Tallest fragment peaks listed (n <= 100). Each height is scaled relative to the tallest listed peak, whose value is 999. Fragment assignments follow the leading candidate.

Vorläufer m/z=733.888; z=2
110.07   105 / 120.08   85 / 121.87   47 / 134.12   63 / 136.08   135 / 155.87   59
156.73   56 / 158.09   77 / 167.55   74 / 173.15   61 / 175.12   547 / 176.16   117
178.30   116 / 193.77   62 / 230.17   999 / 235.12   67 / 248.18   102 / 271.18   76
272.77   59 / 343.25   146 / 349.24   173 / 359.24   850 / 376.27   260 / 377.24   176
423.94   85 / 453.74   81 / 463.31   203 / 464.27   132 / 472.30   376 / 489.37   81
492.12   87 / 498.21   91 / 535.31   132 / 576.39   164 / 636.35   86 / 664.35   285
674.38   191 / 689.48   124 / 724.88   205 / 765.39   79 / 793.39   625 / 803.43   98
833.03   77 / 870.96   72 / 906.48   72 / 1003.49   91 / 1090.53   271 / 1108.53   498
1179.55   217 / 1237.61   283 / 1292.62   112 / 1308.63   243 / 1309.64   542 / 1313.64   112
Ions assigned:
mz,ion
175.12,y1+ +R
359.24,y3+ +AI
674.38,y6+ +ISD
803.43,y7+ +E
1090.53,y10+ +SAE
377.24,b1+ +(tmt)-F
464.27,b2+ +S
535.31,b3+ +A
664.35,b4+ +E
793.39,b5+ +E
906.48,b6+ +I
1108.53,b8+ +SD
158.09,y1-NH3+
271.18,y2-NH3+
349.24,a1+
765.39,a5+
724.88,p-H2O++
120.08,Imm-F
230.17,cleaved tag
Rank 1: (tmt)-FSAEEISDAIR
ID confidence: 0.99
Molecular formula: C61[13C]4H104N15[15N]O22
Monoisotopic mass: 1465.7616 Da
Bonds covered: 8 of 10
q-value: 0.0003
Observed mass: 1465.761 Da
Peptide ends: one end was not made by the enzyme
Order not fixed by the main ion series: S7-D8, A9-I10

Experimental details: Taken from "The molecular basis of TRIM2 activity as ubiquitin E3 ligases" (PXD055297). Species in the dataset: Homo sapiens and Mus musculus. Sample details: method: TMT isobaric labelling, high pH reversed-phase fractionation, nanoLC-MS/MS DDA; fraction: fraction 10. The peptides come from proteins digested with trypsin. The technique used to fragment the peptides was HCD.